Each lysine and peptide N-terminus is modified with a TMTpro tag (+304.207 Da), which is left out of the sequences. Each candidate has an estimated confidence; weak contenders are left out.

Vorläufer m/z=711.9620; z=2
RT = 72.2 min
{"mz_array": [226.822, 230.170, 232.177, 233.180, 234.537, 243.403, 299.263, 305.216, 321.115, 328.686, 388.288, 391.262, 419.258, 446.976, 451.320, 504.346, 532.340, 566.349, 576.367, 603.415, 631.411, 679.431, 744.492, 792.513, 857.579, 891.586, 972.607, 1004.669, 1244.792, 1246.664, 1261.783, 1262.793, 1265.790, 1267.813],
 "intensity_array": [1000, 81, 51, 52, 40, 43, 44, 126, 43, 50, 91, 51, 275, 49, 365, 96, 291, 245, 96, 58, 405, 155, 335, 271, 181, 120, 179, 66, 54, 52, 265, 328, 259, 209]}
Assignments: y1 (451.320), y2 (566.349), y3 (679.431), y4 (792.513), y5 (891.586), y6 (1004.669), b1 (419.258), b2 (532.340), b3 (631.411), b4 (744.492), b5 (857.579), b6 (972.607), a1 (391.262), a2 (504.346), a3 (603.415), intact tag (305.216)
Peptide call: NIVLIDK
Est. probability: 65%
Not ruled out: NLVLIDK [30%]
Neutral mass: 1421.909 Da

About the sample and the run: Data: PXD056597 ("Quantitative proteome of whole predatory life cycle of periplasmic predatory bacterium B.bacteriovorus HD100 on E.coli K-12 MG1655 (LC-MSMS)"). The specimen is from Bdellovibrio bacteriovorus HD100. Conditions of this sample: strain: HD100 and K-12 MG1655; material: cell pellet; genotype: wild type; medium: Ca/HEPES buffer. The proteins underwent trypsin digestion. The instrument was Orbitrap Fusion Lumos.